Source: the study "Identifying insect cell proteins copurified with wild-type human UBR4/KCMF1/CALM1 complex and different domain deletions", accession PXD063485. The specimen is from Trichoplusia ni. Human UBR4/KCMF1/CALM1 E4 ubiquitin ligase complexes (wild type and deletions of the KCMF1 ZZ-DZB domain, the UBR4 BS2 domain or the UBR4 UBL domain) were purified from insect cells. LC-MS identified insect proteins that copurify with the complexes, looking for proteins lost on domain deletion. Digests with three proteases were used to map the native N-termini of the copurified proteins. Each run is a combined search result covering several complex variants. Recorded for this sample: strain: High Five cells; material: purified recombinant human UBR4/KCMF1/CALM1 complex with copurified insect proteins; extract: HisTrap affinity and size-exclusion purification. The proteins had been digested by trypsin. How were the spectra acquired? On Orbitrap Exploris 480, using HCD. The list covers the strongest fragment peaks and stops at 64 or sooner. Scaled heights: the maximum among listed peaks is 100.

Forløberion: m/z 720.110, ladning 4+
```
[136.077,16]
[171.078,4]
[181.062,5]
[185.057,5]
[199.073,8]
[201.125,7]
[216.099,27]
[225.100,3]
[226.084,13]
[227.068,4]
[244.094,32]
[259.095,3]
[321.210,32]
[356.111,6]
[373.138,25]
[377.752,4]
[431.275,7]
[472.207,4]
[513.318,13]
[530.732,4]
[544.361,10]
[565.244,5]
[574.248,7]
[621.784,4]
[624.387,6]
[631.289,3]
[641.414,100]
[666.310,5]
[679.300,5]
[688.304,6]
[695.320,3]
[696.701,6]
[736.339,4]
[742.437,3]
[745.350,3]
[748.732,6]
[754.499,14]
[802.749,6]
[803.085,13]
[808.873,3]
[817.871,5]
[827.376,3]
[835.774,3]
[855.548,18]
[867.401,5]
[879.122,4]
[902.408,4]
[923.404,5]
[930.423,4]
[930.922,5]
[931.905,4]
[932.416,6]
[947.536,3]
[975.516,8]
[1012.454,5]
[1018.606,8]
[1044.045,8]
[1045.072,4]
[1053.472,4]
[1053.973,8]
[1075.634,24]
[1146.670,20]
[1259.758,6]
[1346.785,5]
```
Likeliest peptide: NEEVYGVHSTYDHSLAGYTLPLQRK (0.99)
Mods: none | Intensity explained: 76% | Bond coverage: 15 of 24 | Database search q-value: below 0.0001 | Source protein: Ataxin-2-like protein (LOC113495904, A0A7E5VQT9) | Protein positions: 186-210 | Species: Trichoplusia ni | Residues the ladder does not order: N1-E2, Y5-V7, S9-H13, Q23-K25
What each peak is:
* 641.414 = y(5)+
* 244.094 = b(2)+
* 321.210 = y(5)++
* 216.099 = a(2)+
* 373.138 = b(3)+
* 1075.634 = y(9)+
* 1146.670 = y(10)+
* 855.548 = y(7)+
* 136.077 = immonium Y
* 754.499 = y(6)+
* 226.084 = b(2)-H2O+
* 803.085 = y(21)+++ M+1
* 544.361 = y(4)+
* 975.516 = y(17)++
* 1018.606 = y(8)+
* 1044.045 = y(18)++
* 1053.973 = b(19)-H2O++ M+1
* 201.125 = internal SL
* 431.275 = y(3)+
* 1259.758 = y(11)+
* 802.749 = y(21)+++
* 356.111 = b(3)-NH3+
* 624.387 = y(5)-NH3+
* 930.922 = b(17)++ M+1
* 1346.785 = y(12)+
* 472.207 = b(4)+
* 930.423 = b(17)++
* 227.068 = b(2)-NH3+
* 377.752 = y(6)++
* 1053.472 = b(19)-H2O++
* 835.774 = y(22)+++
* 259.095 = internal EE
* 631.289 = b(11)-H2O++
* 225.100 = internal HS